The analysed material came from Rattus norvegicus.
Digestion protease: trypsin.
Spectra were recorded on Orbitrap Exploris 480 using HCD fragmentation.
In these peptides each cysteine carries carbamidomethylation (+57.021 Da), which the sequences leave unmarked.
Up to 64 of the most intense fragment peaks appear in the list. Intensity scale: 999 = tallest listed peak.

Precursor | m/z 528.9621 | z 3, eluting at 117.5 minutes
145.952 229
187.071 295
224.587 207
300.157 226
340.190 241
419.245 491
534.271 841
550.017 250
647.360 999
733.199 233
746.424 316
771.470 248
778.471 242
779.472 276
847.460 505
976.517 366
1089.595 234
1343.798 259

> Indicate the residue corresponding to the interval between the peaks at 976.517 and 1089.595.
The gap comes to 113.078. The residue that fits is leucine or isoleucine (L/I), residue mass 113.084.

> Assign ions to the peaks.
419.245	y3
534.271	y4
647.360	y5
746.424	y6
847.460	y7
976.517	y8
1089.595	y9
187.071	b2
300.157	b3
340.190	int. PLE

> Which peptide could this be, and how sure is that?
GELVPLETVLDMLR [near certain]

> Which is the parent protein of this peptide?
Adenylate kinase isoenzyme 1 (Ak1, P39069), residues 64 to 77; number of other genes with the same peptide: 1.

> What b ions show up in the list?
b2 and b3.